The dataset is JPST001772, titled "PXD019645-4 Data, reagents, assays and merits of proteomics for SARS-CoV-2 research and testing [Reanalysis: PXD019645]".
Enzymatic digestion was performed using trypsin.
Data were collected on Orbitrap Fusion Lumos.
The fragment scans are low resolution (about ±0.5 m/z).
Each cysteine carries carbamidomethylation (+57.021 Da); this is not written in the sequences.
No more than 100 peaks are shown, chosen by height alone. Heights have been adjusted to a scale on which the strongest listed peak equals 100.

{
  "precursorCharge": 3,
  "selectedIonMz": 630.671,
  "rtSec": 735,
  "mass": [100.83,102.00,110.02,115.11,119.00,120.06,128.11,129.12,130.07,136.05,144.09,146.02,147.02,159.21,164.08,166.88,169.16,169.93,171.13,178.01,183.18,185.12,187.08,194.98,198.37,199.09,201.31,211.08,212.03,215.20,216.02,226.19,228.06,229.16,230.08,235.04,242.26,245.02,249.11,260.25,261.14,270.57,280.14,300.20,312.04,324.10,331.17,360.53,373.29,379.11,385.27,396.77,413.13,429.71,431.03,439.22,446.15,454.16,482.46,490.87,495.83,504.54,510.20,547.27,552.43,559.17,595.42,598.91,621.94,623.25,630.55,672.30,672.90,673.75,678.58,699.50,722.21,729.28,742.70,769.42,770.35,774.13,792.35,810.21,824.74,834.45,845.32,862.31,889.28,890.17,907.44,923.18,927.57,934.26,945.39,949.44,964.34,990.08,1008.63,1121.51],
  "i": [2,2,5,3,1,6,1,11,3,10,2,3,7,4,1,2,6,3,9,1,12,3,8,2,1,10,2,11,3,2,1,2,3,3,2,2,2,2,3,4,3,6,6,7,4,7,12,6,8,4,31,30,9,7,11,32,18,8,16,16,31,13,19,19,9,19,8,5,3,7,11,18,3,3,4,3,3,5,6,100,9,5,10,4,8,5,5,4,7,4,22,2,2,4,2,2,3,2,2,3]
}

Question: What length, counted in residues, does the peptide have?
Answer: Residue count: 16.

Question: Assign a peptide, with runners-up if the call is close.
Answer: KRNDYDDTIPILDALK
Confidence in the match: 99%

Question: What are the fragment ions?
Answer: {"147.02": "y1", "260.25": "y2", "331.17": "y3", "446.15": "y4", "559.17": "y5", "672.30": "y6", "769.42": "y7", "385.27": "y7++", "792.35": "b6", "396.77": "b6++", "907.44": "b7", "454.16": "b7++", "504.54": "b8++", "1121.51": "b9", "482.46": "b12+++", "129.12": "y1-H2O", "889.28": "b7-H2O", "495.83": "b8-H2O++", "552.43": "b9-H2O++", "136.05": "imm(Y)", "770.35": "y7 isotope", "890.17": "b7-H2O isotope"}